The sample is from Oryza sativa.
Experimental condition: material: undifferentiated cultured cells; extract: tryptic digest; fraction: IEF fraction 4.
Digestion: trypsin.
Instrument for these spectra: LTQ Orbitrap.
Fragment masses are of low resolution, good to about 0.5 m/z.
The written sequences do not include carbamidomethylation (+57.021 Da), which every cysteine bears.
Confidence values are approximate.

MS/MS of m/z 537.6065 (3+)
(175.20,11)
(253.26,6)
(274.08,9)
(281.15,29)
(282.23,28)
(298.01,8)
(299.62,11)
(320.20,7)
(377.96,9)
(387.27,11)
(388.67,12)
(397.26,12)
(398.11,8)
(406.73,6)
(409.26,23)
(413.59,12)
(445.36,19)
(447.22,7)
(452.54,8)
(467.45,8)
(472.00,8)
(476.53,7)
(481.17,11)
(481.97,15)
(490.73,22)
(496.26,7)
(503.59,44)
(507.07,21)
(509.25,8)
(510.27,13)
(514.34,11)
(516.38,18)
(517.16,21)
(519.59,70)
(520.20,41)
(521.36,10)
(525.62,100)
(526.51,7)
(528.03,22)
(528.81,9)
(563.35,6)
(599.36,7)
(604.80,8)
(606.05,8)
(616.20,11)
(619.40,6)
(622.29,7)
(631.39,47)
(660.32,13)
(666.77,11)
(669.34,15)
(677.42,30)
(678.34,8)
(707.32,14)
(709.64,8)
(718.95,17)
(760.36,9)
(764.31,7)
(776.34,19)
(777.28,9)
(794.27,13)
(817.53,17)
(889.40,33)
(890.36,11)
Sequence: ANHLVATSWDNQVR
Confidence: near certain
Explained intensity: 23%
Bonds covered: 8 of 13
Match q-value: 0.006
Observed mass: 1609.798 Da
Fragment ions:
mz,ion
175.20,y1
274.08,y2
481.97,b9-H2O++
490.73,b9++
503.59,y8++
514.34,y13+++
516.38,y4
631.39,y5
669.34,b12++
707.32,b7
718.95,b13++
817.53,y6